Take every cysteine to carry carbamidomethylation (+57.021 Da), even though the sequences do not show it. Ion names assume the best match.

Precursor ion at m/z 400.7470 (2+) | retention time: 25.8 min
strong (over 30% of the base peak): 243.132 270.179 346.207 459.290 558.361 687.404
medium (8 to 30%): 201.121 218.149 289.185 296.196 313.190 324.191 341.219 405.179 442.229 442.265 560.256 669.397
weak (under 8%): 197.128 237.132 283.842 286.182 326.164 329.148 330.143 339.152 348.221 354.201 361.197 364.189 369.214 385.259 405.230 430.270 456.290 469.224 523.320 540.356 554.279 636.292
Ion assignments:
| m/z | ion |
|---|---|
| 218.149 | y2 +AK |
| 289.185 | y3 +A |
| 346.207 | y4 +G |
| 459.290 | y5 +L |
| 558.361 | y6 +V |
| 687.404 | y7 +E |
| 243.132 | b2 +IE |
| 201.121 | y2-NH3 |
| 442.265 | y5-NH3 |
| 669.397 | y7-H2O |
| 324.191 | b3-H2O |
| 270.179 | int(VLG) |
| 341.219 | int(VLGA) |
Candidate: IEVLGAAK
Match probability: 99%
Alternative assignments: -
Modified residues: none
Error: -1.1 ppm
Explained intensity: 71%
Bonds covered: 6 of 7
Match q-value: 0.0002

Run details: Source species: Caulobacter vibrioides NA1000. Enzymatic digestion was performed using trypsin. The mass spectrometer used for acquisition was timsTOF Pro.